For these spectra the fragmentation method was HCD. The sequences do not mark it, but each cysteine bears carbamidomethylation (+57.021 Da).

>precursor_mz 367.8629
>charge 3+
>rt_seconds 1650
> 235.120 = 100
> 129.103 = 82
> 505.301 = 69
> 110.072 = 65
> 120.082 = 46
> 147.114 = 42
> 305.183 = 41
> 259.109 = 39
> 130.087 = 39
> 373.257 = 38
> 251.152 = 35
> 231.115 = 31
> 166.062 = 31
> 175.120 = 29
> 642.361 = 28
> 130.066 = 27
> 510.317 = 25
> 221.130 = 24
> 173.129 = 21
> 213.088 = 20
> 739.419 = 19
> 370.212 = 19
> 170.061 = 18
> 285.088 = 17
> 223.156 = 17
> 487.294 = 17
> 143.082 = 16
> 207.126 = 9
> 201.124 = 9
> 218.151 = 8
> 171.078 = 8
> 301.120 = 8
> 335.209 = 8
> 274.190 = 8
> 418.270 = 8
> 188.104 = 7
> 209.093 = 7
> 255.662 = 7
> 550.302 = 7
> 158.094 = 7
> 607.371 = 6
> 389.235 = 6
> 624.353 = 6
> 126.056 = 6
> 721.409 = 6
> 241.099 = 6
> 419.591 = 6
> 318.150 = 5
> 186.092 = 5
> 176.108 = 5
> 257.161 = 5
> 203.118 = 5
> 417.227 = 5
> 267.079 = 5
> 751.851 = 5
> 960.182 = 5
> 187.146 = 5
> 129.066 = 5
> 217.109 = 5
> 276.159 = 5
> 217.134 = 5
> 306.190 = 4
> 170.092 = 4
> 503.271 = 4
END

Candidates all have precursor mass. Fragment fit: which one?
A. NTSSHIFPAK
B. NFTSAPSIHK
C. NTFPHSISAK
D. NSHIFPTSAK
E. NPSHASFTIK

Candidate C: NTFPHSISAK. Compare the matched b and y ions: 2 for A, 3 for B, 8 for C, 3 for D and 1 for E.

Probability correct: 99%
What each peak is:
* 110.072 = imm(H)
* 120.082 = imm(F)
* 129.103 = y1-H2O+
* 130.087 = y1-NH3+
* 147.114 = y1+
* 188.104 = a2+
* 201.124 = y2-NH3+
* 218.151 = y2+
* 305.183 = y3+
* 370.212 = y7++
* 418.270 = y4+
* 487.294 = y5-H2O+
* 505.301 = y5+
* 624.353 = y6-H2O+
* 642.361 = y6+
* 721.409 = y7-H2O+
* 739.419 = y7+